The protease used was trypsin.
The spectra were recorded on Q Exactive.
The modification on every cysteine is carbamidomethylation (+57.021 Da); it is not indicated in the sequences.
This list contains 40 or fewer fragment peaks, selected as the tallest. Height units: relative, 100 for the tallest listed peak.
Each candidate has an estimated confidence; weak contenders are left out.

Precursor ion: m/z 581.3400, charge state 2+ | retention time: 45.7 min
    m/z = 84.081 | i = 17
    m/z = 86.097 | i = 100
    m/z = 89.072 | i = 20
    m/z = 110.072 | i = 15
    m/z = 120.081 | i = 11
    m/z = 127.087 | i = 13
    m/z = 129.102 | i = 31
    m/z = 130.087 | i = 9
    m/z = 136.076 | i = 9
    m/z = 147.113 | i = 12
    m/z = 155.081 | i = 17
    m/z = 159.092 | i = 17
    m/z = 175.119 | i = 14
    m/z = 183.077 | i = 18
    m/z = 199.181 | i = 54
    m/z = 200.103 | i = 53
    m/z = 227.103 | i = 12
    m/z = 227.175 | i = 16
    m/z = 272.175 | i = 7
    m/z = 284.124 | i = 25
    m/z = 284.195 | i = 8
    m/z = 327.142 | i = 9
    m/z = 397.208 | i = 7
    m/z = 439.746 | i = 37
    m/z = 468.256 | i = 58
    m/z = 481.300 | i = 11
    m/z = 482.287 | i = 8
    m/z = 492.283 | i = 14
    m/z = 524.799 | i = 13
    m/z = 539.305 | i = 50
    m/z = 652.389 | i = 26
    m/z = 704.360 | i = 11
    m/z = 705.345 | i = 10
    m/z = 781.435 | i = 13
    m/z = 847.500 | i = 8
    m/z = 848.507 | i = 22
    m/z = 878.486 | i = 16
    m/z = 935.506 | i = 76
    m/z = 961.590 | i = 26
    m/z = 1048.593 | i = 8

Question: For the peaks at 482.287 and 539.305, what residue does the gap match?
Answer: Delta = 57.018; match: glycine (G) (residue mass 57.021).

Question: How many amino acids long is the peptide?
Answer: The peptide has 11 residues.

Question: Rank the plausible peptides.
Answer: ILGPEIGAHVR
ID confidence: 0.99

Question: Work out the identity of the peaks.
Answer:
  86.097 L/I immonium
  110.072 H immonium
  127.087 internal GP-CO
  155.081 internal GP
  175.119 y1
  199.181 a2
  227.103 internal PE
  227.175 b2
  284.124 internal GPE
  284.195 b3
  397.208 internal LGPE
  439.746 y8^2
  468.256 y9^2
  482.287 y4
  492.283 b5-H2O
  524.799 y10^2
  539.305 y5
  652.389 y6
  781.435 y7
  878.486 y8
  935.506 y9
  1048.593 y10

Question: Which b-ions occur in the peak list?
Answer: b2 and b3.

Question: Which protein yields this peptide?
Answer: Pyridine nucleotide-disulfide oxidoreductase (EHO51_09135, A0A3G8M6R3, Methylocystis rosea), residues 309 to 319.

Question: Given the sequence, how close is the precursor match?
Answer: Calc. m/z 581.3406, error -1.0 ppm.

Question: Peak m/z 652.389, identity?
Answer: It is y6 at m/z 652.389: the last 6 residues (IGAHVR), charge 1+.